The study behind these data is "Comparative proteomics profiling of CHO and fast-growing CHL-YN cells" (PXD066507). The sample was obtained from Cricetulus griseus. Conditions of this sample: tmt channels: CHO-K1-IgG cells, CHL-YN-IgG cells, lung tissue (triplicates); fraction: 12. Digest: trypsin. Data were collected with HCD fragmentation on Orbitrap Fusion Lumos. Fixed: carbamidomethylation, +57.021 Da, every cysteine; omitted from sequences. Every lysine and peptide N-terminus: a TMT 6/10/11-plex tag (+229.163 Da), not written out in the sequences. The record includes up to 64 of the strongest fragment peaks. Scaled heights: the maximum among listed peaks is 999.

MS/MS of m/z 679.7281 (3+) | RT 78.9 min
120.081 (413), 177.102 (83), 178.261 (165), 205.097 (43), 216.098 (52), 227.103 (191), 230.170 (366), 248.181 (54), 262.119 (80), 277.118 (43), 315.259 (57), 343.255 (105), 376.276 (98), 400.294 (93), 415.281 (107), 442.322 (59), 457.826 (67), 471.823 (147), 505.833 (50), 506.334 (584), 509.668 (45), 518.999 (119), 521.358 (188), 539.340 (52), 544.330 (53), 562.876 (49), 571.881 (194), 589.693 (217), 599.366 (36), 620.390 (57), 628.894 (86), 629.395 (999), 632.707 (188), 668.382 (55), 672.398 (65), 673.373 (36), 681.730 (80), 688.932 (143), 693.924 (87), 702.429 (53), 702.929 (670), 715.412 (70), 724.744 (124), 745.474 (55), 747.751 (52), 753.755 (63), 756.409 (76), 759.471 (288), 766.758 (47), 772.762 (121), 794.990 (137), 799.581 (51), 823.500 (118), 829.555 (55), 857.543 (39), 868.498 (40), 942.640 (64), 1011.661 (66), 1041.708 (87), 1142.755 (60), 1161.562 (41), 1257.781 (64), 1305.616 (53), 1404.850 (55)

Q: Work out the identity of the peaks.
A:
343.255 → b_1+
829.555 → b_3+
415.281 → b_3++
942.640 → b_4+
471.823 → b_4++
1041.708 → b_5+
521.358 → b_5++
1142.755 → b_6+
571.881 → b_6++
1257.781 → b_7+
629.395 → b_7++
1404.850 → b_8+
702.929 → b_8++
759.471 → b_9++
794.990 → b_10++
823.500 → b_11++
227.103 → y_2-H2O+
562.876 → b_6-H2O++
620.390 → b_7-H2O++
693.924 → b_8-H2O++
315.259 → a_1+
177.102 → int(GF-CO)
205.097 → int(GF)
277.118 → int(FE)
120.081 → F immonium
230.170 → whole tag

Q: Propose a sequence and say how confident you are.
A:
1. LKEIVTN[Deamidated]FLAGFEP	confident, 99%